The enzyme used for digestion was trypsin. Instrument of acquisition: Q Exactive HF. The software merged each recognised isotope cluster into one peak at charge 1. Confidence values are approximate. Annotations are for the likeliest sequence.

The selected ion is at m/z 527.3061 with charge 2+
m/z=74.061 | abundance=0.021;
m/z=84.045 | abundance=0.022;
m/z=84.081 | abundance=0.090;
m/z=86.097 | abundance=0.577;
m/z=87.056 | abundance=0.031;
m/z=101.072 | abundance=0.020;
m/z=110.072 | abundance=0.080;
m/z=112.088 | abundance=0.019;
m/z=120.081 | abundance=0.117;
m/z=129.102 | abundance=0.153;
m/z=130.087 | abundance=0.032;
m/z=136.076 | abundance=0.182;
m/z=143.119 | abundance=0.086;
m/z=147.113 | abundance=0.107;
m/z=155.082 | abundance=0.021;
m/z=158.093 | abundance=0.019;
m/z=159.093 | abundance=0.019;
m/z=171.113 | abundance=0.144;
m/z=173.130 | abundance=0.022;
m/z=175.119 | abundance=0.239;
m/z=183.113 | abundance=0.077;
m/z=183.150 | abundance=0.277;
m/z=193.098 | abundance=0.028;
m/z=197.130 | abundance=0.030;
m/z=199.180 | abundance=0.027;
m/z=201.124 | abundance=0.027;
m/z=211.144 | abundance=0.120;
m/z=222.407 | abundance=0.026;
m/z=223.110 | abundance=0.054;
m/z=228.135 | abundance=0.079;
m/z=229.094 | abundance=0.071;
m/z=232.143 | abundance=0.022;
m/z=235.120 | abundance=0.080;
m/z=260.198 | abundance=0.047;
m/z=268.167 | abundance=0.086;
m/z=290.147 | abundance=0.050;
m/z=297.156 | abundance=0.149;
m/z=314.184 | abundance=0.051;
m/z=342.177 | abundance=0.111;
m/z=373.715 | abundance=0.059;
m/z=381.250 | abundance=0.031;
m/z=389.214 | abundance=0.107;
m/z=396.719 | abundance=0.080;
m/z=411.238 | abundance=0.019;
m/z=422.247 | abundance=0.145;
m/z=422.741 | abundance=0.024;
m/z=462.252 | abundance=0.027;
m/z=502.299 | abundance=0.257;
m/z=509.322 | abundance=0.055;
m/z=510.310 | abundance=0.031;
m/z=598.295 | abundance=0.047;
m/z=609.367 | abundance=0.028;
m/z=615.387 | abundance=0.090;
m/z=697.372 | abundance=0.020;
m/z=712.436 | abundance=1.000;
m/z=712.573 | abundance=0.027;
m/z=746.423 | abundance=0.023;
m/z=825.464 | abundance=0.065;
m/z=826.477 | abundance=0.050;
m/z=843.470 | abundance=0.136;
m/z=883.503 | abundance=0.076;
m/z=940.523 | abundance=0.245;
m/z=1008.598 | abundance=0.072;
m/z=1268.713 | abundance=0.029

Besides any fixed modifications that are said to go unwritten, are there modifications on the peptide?
None to report.

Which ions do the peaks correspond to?
175.12 y1 | 290.15 y2 | 389.21 y3 | 502.30 y4 | 615.39 y5 | 712.44 y6 | 826.48 y7 | 883.50 y8 | 940.52 y9 | 171.11 b2 | 228.14 b3 | 342.18 b4 | 158.09 y1-17 | 462.25 y9-17^2 | 143.12 a2 | 314.18 a4 | 183.15 int. PI-28 | 211.14 int. PI | 229.09 int. GGN | 86.10 L/I immonium | 87.06 N immonium | 112.09 R-17 immonium

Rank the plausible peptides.
LGGNPILVDR (confidence 0.99)